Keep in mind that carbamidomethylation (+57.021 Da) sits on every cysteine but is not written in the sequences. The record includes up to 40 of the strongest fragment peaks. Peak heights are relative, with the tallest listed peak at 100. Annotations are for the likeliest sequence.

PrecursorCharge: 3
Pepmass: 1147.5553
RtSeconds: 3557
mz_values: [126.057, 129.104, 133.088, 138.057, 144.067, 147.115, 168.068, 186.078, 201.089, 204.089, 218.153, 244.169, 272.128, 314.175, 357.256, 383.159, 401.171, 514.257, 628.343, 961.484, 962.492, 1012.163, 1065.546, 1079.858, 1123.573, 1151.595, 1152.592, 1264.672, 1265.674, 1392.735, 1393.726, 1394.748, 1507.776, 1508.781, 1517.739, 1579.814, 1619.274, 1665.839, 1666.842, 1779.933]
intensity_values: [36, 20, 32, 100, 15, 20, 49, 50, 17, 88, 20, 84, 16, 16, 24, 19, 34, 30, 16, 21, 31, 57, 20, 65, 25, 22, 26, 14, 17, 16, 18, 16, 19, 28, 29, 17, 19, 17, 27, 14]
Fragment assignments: none made
Rank 1: unknown
Observed mass: 3439.644 Da

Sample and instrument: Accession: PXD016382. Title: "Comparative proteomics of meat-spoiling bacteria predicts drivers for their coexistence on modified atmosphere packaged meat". Conditions of this sample: material: bacterial cells; medium: meat simulation medium; time: exponential growth phase. Digestion: trypsin. Instrument and fragmentation method: Q Exactive HF-X, HCD.